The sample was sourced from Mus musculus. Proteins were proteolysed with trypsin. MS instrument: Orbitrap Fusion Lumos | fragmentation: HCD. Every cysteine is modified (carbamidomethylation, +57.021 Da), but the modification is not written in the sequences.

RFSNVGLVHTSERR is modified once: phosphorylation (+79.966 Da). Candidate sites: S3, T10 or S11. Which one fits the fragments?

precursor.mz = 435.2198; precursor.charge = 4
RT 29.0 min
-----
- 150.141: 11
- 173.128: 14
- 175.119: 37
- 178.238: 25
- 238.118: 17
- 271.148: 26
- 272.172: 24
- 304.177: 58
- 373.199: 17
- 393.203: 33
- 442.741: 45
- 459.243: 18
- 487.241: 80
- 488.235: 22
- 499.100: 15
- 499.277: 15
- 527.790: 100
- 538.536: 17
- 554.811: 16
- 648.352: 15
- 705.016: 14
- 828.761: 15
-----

There is a fit between y6^2 at 393.203, y7^2 at 442.741 and y9^2 at 527.790 and S3, and none between y6^2 at 393.203, y7^2 at 442.741 and y9^2 at 527.790 and T10. On the basis of y6^2 at 393.203, y7^2 at 442.741 and y9^2 at 527.790, the site that fits is S3, not S11. The location is S3: RFS[Phospho]NVGLVHTSERR.

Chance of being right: 99%
Assignments: y1 at 175.119, b2 at 304.177, b3-H3PO4 at 373.199, y6^2 at 393.203, y7^2 at 442.741, b4-H3PO4 at 487.241, y8^2 at 499.277, y9^2 at 527.790, y5 at 648.352